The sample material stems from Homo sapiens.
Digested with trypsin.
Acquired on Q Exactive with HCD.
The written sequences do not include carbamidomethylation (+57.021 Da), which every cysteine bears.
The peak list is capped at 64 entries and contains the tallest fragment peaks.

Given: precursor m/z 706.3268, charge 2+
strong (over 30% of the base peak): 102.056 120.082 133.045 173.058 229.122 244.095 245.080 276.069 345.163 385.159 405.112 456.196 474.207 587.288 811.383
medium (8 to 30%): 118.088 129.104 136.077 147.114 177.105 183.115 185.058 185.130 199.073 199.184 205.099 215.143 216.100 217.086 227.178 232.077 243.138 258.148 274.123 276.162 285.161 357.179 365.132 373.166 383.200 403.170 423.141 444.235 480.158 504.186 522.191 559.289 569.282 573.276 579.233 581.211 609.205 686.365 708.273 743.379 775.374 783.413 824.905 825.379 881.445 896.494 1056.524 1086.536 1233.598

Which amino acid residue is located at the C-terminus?
Valine (V)

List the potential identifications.
EICALVGFCDEV
Chance of being right: 99%
Alternatives: none

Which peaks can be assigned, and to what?
- C(cam) immonium, 133.045
- b4, 474.207
- F immonium, 120.082
- ICA internal, 345.163
- CDE internal, 405.112
- b4-H2O, 456.196
- b3-H2O, 385.159
- y2-H2O, 229.122
- b5, 587.288
- a1, 102.056
- b3, 403.170
- GFCD internal, 480.158
- a2, 215.143
- y4, 522.191
- y1, 118.088
- CALV internal, 444.235
- GFC internal, 365.132
- b6, 686.365
- b7, 743.379
- b5-H2O, 569.282
- b2, 243.138
- y6-H2O, 708.273
- y4-H2O, 504.186
- FCD internal, 423.141